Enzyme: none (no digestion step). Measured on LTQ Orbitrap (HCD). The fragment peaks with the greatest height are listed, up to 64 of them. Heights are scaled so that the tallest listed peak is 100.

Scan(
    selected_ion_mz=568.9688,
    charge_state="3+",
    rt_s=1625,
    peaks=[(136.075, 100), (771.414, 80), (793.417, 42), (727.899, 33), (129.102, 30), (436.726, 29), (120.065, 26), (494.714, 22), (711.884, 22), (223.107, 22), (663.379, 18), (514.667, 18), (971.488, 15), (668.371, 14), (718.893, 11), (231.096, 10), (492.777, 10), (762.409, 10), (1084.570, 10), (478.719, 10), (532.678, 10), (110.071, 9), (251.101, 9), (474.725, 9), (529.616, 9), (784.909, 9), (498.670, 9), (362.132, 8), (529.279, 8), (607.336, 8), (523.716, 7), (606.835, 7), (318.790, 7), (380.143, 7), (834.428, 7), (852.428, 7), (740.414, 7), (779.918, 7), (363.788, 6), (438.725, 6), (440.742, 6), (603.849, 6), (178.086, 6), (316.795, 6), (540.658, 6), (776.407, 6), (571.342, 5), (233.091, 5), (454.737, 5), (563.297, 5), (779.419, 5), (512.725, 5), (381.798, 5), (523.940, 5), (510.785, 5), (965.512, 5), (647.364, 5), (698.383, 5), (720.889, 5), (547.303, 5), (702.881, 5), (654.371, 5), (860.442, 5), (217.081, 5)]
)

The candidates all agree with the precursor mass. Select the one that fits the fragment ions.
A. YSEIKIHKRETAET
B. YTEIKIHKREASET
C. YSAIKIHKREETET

Answer: A

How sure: 99%
Fragment assignments: imm H (110.07) | y1 (120.07) | imm Y (136.08) | int(SE) (217.08) | a2 (223.11) | y2-H2O (231.10) | b2-H2O (233.09) | b2 (251.10) | b3-H2O (362.13) | b3 (380.14) | y10(2+) (606.84) | y10(2+) iso1 (607.34) | y11-H2O(2+) (654.37) | y11(2+) (663.38) | y12-H2O(2+) (718.89) | y12(2+) (727.90) | y13-H2O(2+) (762.41) | y13(2+) (771.41) | b13-NH3(2+) (784.91) | b13(2+) (793.42) | y7 (834.43) | y8 (971.49) | y9 (1084.57)